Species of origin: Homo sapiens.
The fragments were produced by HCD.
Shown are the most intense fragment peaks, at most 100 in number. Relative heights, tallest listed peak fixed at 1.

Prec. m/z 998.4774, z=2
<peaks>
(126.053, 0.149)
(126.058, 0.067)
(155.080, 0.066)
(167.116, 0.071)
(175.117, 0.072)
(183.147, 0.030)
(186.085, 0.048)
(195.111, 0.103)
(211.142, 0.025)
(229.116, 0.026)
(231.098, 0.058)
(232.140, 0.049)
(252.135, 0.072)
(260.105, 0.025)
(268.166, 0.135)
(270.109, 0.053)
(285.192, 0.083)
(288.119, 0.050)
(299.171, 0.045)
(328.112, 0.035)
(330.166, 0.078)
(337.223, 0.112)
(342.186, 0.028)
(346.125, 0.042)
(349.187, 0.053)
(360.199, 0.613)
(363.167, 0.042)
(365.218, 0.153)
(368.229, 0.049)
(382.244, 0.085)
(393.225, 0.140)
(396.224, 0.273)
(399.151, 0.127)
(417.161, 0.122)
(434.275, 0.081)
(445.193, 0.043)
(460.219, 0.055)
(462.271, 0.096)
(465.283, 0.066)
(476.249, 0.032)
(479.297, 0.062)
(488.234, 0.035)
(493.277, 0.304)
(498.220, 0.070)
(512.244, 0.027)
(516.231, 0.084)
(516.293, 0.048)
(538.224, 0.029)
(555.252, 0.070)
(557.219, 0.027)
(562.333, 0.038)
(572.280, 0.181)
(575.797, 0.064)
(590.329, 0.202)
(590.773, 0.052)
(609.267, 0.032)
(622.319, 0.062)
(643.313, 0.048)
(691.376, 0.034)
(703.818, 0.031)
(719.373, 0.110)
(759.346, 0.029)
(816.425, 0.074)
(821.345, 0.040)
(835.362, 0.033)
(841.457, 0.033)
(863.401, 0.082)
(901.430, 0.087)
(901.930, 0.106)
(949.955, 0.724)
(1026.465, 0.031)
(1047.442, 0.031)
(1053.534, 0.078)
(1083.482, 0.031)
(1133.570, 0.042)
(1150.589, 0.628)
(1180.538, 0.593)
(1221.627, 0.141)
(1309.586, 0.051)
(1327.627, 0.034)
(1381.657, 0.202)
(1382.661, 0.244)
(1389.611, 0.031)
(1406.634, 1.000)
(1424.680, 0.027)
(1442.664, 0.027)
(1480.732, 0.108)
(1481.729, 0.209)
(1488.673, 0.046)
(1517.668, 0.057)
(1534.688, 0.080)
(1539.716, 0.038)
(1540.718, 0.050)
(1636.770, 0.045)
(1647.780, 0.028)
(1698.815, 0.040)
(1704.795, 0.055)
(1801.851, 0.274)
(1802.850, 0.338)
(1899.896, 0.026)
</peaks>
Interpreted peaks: 175.117 (y1+), 232.140 (y2+), 360.199 (y3+), 572.280 (y5+), 643.313 (y6+), 863.401 (y8+), 1026.465 (y9+), 1083.482 (y10+), 1180.538 (y11+), 590.773 (y11++), 1309.586 (y12+), 1406.634 (y13+), 703.818 (y13++), 1534.688 (y14+), 1647.780 (y15+), 1704.795 (y16+), 1801.851 (y17+), 901.430 (y17++), 949.955 (y18++), 195.111 (b2+), 349.187 (b4+), 462.271 (b5+), 590.329 (b6+), 816.425 (b8+), 1133.570 (b11+), 1424.680 (b14+), 1636.770 (b16+), 342.186 (y3-H2O+), 555.252 (y5-NH3+), 1389.611 (y13-NH3+), 1517.668 (y14-NH3+), 167.116 (a2+), 434.275 (a5+), 562.333 (a6+), 155.080 (internal PG), 186.085 (internal QG), 252.135 (internal PPG), 268.166 (internal PGL), 299.171 (internal GLQ), 365.218 (internal PPGL), 396.224 (internal PGLQ), 493.277 (internal PPGLQ), 609.267 (internal PGYGYA), 622.319 (internal PGLQPE), 901.930 (y17++ 13C), 1802.850 (y17+ 13C)
Best match: PPPGLQPEPGYGYAPN[Deamidated]QGR (firm, 98%)
Modifications: deamidation on N16; Elemental formula: C90H130N24O28; Theoretical neutral mass: 1994.9486 Da; Precursor mass error: -4.2 ppm; Organism: Homo sapiens; Precursor neutral mass: 1994.940 Da; Order not fixed by the main ion series: G12-Y13, P15-N16